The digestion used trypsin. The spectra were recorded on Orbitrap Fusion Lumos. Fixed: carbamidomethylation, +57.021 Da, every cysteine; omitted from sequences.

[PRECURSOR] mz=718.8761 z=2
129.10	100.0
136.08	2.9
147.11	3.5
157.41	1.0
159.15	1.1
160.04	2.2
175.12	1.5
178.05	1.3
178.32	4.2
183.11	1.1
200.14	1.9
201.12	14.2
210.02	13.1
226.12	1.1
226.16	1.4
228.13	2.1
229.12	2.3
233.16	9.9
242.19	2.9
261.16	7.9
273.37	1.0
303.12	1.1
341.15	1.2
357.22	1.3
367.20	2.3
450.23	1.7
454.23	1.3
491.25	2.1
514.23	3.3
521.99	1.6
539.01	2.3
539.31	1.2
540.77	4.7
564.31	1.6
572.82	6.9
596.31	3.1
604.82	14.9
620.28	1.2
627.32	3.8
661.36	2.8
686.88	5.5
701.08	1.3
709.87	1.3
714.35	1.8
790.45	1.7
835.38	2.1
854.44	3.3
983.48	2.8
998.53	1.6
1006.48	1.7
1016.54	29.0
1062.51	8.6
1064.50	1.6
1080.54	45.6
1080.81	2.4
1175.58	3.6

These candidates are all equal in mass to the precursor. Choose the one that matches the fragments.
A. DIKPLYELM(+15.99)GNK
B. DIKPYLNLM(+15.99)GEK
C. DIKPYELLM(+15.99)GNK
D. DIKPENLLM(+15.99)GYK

Choice D (DIKPENLLM(+15.99)GYK).

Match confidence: confident, 99%
Assigned peaks:
y1-H2O 129.10
Imm-Y 136.08
y1 147.11
a2 201.12
b2 229.12
int(PEN) 341.15
b3 357.22
y3 367.20
y4-CH4SO 450.23
int(PENL) 454.23
y4 514.23
y9++ 540.77
y10-CH4SO++ 572.82
y10-NH3++ 596.31
y10++ 604.82
y5 627.32
y11++ 661.36
p-CH4SO++ 686.88
p-H2O++ 709.87
int(PENLLM(+15.99)) 714.35
y7-CH4SO 790.45
y7 854.44
y8 983.48
y9-CH4SO 1016.54
y9 1080.54